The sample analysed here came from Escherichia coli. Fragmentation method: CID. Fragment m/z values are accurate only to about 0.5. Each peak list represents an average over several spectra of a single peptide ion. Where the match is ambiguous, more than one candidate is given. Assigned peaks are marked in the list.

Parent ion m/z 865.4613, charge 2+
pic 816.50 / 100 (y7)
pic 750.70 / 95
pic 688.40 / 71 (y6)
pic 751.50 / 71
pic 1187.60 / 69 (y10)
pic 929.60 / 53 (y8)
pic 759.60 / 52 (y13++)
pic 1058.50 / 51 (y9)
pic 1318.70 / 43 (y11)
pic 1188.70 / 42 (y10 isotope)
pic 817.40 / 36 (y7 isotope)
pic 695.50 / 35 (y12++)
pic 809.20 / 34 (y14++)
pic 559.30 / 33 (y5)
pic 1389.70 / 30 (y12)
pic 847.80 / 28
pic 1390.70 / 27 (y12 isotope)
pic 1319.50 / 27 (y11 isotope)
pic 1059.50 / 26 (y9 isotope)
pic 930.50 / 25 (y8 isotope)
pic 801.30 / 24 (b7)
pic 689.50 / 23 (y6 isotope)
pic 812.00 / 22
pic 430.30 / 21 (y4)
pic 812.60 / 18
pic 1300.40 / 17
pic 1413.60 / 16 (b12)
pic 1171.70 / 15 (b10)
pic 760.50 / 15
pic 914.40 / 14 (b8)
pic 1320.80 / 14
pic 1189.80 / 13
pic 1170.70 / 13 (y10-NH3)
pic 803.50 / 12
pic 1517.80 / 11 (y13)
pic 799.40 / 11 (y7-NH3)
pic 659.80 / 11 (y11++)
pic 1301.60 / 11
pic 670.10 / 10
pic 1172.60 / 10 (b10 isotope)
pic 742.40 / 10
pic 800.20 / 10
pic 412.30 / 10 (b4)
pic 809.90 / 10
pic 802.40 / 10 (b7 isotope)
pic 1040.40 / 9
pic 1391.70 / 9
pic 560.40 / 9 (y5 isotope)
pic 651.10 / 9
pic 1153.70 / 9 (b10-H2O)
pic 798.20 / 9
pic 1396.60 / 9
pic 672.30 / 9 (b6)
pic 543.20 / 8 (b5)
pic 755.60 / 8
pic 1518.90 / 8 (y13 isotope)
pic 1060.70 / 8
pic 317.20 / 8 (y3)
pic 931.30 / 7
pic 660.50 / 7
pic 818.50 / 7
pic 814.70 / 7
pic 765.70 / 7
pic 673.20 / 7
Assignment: IVQAMEEIKEELAAR
Confidence in the match: 0.99
Next best: none
Theoretical neutral mass: 1728.9080 Da
Bonds covered: 12 of 14
Protein: UvrABC system protein B (uvrB, P0A8F8)
Residues: 256-270
Stretches of unproven order: A13-R15